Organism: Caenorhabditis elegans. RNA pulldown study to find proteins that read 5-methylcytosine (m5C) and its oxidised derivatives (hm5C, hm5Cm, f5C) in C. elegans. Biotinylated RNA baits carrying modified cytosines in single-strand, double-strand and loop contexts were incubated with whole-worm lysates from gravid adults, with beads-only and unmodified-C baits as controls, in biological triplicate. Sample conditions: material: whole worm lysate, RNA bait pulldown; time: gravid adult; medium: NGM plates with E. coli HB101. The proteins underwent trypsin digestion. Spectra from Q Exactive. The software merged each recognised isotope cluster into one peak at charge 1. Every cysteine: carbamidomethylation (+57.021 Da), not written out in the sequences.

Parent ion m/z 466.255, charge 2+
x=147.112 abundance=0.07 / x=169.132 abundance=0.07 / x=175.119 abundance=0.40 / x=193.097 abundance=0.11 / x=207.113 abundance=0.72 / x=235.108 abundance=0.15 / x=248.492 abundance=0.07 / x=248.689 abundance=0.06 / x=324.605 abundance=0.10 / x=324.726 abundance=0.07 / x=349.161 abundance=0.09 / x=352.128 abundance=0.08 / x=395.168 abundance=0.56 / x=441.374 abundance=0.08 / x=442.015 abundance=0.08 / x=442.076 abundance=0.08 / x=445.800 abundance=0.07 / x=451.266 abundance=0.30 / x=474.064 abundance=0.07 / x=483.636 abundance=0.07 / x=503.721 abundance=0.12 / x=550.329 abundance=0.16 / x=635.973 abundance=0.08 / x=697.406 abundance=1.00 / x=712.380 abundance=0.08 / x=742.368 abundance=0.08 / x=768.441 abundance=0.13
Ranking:
1. YAFVYIR (0.99)
Modified residues: none
Backbone bonds with an ion: 5 of 6
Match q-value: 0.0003
Species: Caenorhabditis elegans
Observed mass: 930.495 Da
Order not fixed by the main ion series: Y5-I6
Fragment ions:
x=147.112 abundance=0.07 label=? / x=169.132 abundance=0.07 label=? / x=175.119 abundance=0.40 label=y1 / x=193.097 abundance=0.11 label=? / x=207.113 abundance=0.72 label=a2 / x=235.108 abundance=0.15 label=b2 / x=248.492 abundance=0.07 label=? / x=248.689 abundance=0.06 label=? / x=324.605 abundance=0.10 label=? / x=324.726 abundance=0.07 label=? / x=349.161 abundance=0.09 label=? / x=352.128 abundance=0.08 label=? / x=395.168 abundance=0.56 label=? / x=441.374 abundance=0.08 label=? / x=442.015 abundance=0.08 label=? / x=442.076 abundance=0.08 label=? / x=445.800 abundance=0.07 label=? / x=451.266 abundance=0.30 label=y3 / x=474.064 abundance=0.07 label=? / x=483.636 abundance=0.07 label=? / x=503.721 abundance=0.12 label=? / x=550.329 abundance=0.16 label=y4 / x=635.973 abundance=0.08 label=? / x=697.406 abundance=1.00 label=y5 / x=712.380 abundance=0.08 label=? / x=742.368 abundance=0.08 label=? / x=768.441 abundance=0.13 label=y6